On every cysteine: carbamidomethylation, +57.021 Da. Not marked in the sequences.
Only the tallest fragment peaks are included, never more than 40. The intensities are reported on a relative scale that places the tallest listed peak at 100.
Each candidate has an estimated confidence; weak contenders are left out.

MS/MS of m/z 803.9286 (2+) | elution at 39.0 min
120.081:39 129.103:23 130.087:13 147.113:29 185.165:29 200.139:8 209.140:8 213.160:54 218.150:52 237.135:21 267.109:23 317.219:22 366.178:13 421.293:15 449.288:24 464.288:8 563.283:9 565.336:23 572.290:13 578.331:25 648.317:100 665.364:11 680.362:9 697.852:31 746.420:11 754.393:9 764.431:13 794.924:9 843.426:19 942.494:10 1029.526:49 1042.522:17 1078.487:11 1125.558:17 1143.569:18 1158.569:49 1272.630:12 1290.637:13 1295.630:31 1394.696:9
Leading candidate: VLVHESVYDTFVAK (0.99)
Modified residues: none | Molecular formula: C75H115N17O22 | Precursor mass error: +1.5 ppm | Share of listed intensity explained: 99% | Cleavages seen: 13 of 13 | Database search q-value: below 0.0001 | Protein's organism: Photorhabdus laumondii | Stretches of unproven order: none
Fragment assignments: 147.11: y1, 218.15: y2, 317.22: y3, 464.29: y4, 565.34: y5, 680.36: y6, 843.43: y7, 942.49: y8, 1029.53: y9, 1158.57: y10, 1295.63: y11, 648.32: y11^2, 1394.70: y12, 697.85: y12^2, 754.39: y13^2, 213.16: b2, 449.29: b4, 578.33: b5, 665.36: b6, 764.43: b7, 1042.52: b9, 1143.57: b10, 572.29: b10^2, 1290.64: b11, 129.10: y1-H2O, 130.09: y1-NH3, 200.14: y2-H2O, 746.42: b7-H2O, 1125.56: b10-H2O, 563.28: b10-H2O^2, 1272.63: b11-H2O, 185.17: a2, 421.29: a4, 794.92: p-H2O^2, 209.14: VH-CO internal, 237.14: VH internal, 267.11: HE internal, 366.18: VHE internal, 120.08: Imm-F

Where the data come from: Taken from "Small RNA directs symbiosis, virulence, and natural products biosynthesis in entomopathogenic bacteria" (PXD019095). The biological material was derived from Photorhabdus laumondii. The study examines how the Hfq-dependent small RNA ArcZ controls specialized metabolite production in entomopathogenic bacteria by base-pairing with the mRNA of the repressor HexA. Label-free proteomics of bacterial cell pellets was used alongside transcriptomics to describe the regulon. Cleavage enzyme: trypsin. The mass spectrometer was Q Exactive.